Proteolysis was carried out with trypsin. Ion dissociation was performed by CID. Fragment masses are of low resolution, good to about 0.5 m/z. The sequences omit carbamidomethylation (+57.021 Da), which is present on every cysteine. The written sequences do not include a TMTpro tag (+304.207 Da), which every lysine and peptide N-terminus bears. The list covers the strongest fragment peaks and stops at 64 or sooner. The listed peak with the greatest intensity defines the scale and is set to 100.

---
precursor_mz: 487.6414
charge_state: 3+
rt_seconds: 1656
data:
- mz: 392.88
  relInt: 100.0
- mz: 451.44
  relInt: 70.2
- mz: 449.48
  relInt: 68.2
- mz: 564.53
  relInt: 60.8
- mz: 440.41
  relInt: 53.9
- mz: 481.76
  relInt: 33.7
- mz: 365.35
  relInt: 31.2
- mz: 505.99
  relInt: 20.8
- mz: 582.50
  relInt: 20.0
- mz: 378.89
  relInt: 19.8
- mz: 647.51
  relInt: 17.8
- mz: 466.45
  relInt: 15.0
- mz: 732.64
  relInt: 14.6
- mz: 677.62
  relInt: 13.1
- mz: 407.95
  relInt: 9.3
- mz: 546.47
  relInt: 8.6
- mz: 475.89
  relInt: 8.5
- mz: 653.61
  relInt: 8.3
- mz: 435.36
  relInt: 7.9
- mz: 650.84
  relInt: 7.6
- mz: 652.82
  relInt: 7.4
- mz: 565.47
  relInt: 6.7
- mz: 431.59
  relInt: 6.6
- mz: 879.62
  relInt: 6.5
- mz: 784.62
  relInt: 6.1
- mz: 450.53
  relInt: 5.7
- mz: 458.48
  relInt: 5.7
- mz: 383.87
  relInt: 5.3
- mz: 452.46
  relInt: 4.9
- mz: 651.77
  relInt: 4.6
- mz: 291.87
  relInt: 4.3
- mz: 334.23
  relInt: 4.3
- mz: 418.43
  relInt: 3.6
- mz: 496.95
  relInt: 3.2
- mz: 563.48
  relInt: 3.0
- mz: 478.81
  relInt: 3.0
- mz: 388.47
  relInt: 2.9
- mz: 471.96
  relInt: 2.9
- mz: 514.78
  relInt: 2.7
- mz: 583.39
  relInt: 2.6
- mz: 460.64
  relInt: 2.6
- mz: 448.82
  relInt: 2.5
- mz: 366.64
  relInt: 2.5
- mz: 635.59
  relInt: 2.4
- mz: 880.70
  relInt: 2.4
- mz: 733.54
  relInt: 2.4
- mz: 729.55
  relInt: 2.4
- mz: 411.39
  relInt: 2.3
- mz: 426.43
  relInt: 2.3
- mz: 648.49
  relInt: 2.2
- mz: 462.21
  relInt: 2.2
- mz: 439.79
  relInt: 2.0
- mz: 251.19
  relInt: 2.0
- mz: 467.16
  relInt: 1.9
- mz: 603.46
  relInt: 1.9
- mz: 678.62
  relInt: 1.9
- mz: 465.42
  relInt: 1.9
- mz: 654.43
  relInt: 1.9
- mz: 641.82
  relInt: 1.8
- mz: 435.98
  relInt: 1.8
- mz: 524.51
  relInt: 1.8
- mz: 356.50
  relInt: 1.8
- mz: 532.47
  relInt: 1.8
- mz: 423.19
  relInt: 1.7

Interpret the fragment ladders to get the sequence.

The 3+ precursor at m/z 487.6414 corresponds to a neutral mass of 1459.902 Da.

y series, read from the C-terminus, starting from water plus a proton (19.018):
y1 451.44: +432.42 = K(+304.21)
y2 564.53: +113.09 = L/I
y3 677.62: +113.09 = L/I
How far from the last y ion to MH+? 783.29 = residues left unassigned

b-ion series, N-terminus onward, starting at 1.007 (a proton):
b2 532.47: +531.46 = a gap, perhaps A + R, or L/I + N, or Q + V, after taking off the terminal +304.21
b3 647.51: +115.04 = D
b4 784.62: +137.11 = H
Last b ion to whole peptide (MH+, less water): 658.28 = residues left unassigned

Partial sequence: [531.46]DHLLK. L = Leu or Ile.

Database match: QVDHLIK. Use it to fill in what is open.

[TMTpro]-QV accounts for the 531.46 gap (calc. 531.334).
Peptide mass: 1459.901 Da (calculated).

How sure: 99%
Matched peaks:
451.44 → y1
564.53 → y2
677.62 → y3
407.95 → y4++
532.47 → b2
647.51 → b3
784.62 → b4
392.88 → b4++
449.48 → b5++
546.47 → y2-H2O
879.62 → b5-H2O
440.41 → b5-H2O++
505.99 → b6++ or y6-H2O++
481.76 → precursor-H2O+++
452.46 → y1 13C
565.47 → y2 13C
648.49 → b3 13C
678.62 → y3 13C
880.70 → b5-H2O 13C